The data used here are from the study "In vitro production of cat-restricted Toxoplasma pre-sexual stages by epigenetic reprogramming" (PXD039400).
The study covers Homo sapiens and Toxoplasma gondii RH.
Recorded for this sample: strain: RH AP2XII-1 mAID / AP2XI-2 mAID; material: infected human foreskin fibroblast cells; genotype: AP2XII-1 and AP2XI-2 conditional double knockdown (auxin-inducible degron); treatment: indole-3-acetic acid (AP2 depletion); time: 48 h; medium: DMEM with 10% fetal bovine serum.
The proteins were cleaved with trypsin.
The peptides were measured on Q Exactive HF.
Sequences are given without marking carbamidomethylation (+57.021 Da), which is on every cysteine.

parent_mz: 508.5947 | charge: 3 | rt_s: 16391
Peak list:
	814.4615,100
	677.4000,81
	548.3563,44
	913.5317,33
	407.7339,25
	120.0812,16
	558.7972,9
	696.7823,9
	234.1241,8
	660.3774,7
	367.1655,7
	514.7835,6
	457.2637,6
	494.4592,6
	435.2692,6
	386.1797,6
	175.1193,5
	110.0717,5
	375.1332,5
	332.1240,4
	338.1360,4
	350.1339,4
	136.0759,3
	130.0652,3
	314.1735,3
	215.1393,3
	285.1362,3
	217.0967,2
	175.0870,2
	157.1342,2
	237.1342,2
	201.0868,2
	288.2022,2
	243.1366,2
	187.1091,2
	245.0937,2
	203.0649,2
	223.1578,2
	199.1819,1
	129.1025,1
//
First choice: NFFSDVHELFLR
Estimated confidence: very strong, 99%
Modifications: none; Monoisotopic mass: 1522.7569 Da; Mass error: +3.5 ppm; Bond coverage: 8 of 11; Neutral mass: 1522.762 Da
Labelled peaks: 175.1193 [y1 +R], 288.2022 [y2 +L], 435.2692 [y3 +F], 548.3563 [y4 +L], 677.4000 [y5 +E], 814.4615 [y6 +H], 407.7339 [y6^2], 913.5317 [y7 +V], 457.2637 [y7^2], 514.7835 [y8^2 +D], 660.3774 [y5-NH3], 245.0937 [b2-NH3], 234.1241 [a2], 203.0649 [internal-SD], 215.1393 [internal-EL-CO], 237.1342 [internal-VH], 243.1366 [internal-EL], 332.1240 [internal-FSD-H2O], 350.1339 [internal-FSD], 110.0717 [imm. H], 120.0812 [imm. F]